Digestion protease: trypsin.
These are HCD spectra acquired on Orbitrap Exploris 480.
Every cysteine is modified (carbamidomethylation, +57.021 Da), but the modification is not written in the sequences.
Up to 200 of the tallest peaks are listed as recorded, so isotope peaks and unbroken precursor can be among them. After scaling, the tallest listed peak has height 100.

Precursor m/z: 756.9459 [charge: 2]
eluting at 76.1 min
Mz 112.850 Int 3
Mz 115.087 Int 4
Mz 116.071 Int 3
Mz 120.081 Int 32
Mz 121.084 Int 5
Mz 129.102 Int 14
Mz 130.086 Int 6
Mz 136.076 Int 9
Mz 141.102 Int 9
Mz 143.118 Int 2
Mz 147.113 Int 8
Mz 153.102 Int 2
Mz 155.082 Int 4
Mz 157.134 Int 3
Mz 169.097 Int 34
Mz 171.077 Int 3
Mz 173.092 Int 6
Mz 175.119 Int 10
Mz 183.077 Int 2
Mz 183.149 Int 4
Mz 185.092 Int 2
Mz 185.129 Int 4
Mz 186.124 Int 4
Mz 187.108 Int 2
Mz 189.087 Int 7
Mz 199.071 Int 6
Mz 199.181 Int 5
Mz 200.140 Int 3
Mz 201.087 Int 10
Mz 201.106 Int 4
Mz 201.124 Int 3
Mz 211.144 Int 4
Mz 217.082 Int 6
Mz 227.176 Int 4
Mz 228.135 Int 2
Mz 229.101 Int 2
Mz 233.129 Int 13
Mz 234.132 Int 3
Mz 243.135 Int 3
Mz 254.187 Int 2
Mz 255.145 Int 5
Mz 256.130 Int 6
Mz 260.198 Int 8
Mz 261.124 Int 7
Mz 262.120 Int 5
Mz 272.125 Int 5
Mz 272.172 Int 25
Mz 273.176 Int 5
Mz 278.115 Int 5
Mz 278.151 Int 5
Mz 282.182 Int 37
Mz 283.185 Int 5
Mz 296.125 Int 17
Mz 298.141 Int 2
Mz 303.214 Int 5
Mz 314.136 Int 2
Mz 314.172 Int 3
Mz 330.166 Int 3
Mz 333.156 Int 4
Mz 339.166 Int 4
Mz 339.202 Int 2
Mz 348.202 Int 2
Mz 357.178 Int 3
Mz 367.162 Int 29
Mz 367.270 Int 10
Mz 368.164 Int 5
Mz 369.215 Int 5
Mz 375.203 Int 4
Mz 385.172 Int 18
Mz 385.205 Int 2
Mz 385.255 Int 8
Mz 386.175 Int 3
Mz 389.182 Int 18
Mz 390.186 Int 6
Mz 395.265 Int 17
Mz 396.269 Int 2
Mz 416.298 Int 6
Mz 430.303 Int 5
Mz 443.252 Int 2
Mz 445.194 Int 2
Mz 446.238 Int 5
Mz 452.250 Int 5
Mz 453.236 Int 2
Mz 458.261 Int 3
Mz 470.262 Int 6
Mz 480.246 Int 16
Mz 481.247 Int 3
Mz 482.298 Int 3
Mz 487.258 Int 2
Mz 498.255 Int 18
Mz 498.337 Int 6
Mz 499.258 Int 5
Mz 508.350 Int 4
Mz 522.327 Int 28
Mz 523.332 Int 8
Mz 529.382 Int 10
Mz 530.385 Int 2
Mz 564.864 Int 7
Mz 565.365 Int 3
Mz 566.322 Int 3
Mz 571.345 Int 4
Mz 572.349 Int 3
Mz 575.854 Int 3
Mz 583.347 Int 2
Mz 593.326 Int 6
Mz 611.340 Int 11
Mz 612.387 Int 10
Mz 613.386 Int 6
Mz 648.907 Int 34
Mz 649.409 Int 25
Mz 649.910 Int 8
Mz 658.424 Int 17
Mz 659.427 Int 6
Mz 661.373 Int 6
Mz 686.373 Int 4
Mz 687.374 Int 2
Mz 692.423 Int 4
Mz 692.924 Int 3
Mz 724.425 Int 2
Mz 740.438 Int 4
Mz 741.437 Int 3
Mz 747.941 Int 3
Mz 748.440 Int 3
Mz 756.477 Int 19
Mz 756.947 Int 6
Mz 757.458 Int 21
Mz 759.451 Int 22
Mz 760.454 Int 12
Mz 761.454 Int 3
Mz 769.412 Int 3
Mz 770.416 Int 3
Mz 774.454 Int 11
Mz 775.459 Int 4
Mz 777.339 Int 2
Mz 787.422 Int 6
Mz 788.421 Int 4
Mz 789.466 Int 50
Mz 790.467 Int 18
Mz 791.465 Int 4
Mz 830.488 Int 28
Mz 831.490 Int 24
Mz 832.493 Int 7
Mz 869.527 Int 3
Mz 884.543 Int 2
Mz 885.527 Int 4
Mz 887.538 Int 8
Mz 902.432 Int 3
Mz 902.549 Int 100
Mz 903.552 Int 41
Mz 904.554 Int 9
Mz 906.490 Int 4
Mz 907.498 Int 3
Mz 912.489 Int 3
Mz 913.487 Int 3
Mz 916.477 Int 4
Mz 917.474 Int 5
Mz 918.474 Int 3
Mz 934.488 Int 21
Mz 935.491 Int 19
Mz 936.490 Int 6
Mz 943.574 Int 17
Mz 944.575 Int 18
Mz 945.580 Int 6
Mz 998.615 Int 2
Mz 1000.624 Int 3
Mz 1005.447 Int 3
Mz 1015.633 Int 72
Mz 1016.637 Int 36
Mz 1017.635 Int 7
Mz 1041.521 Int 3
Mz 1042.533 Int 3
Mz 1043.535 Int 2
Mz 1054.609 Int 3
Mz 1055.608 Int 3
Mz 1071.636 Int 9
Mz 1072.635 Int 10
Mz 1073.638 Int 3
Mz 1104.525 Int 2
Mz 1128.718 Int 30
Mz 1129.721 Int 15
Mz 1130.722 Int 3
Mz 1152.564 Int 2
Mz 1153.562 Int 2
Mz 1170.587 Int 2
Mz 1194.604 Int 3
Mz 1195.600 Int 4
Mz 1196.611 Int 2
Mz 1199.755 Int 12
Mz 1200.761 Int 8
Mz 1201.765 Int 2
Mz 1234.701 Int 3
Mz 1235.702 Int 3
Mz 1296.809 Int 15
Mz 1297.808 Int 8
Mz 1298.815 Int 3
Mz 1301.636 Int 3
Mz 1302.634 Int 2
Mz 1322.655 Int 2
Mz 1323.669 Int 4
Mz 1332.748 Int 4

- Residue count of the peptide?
  13 residues.

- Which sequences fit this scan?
  ESPALIIMELLRK (confidence 0.99)

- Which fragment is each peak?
  y1-H2O 129.10 | y1-NH3 130.09 | PA-CO internal 141.10 | y1 147.11 | AL-CO internal 157.13 | PA internal 169.10 | SP internal 185.09 | AL internal 185.13 | a2 189.09 | b2-H2O 199.07 | LI-CO internal 199.18 | b2 217.08 | LI internal 227.18 | EL internal 243.14 | SPA internal 256.13 | PAL internal 282.18 | PAL internal 13C 283.19 | b3-H2O 296.13 | y2 303.21 | b3 314.14 | a4 357.18 | b4-H2O 367.16 | b4-H2O 13C 368.16 | SPAL internal 369.22 | b4 385.17 | b4 13C 386.18 | PALI internal 395.27 | PALI internal 13C 396.27 | y3 416.30 | a5 470.26 | b5-H2O 480.25 | b5-H2O 13C 481.25 | IIME internal 487.26 | b5 498.26 | b5 13C 499.26 | PALII internal 508.35 | y4 529.38 | y4 13C 530.39 | y9 2+ 564.86 | y9 2+ 13C 565.37 | a6 583.35 | b6-H2O 593.33 | b6 611.34 | y11 2+ 648.91 | y11 2+ 13C 649.41 | y11 2+ 13C2 649.91 | y5 658.42 | y5 13C 659.43 | y12 2+ 692.42 | y12 2+ 13C 692.92 | b7 724.43 | p-H2O 2+ 747.94 | p-H2O 2+ 13C 748.44 | p 2+ 756.95 | y6 789.47 | y6 13C 790.47 | y6 13C2 791.47 | y7-H2O 884.54 | y7-NH3 885.53 | y7 902.55 | y7 13C 903.55 | y7 13C2 904.55 | y8-NH3 998.62 | y8 1015.63 | y8 13C 1016.64 | y8 13C2 1017.64 | y9 1128.72 | y9 13C 1129.72 | y9 13C2 1130.72 | y10 1199.76 | y10 13C 1200.76 | y10 13C2 1201.77 | y11 1296.81 | y11 13C 1297.81 | y11 13C2 1298.82
Another precursor seems to contribute: KITDIDTFPYQIAFNLIPR, charge 3, m/z 755.75; its peaks: y1 175.12 | y2 272.17 | y3 385.26 | b4 458.26 | y4 498.34 | b5 571.35 | y5 612.39 | b6 686.37 | y6 759.45 | b7 787.42 | y7 830.49 | b8 934.49 | y8 943.57 | y9 1071.64 | b10 1194.60 | y10 1234.70 | b11 1322.66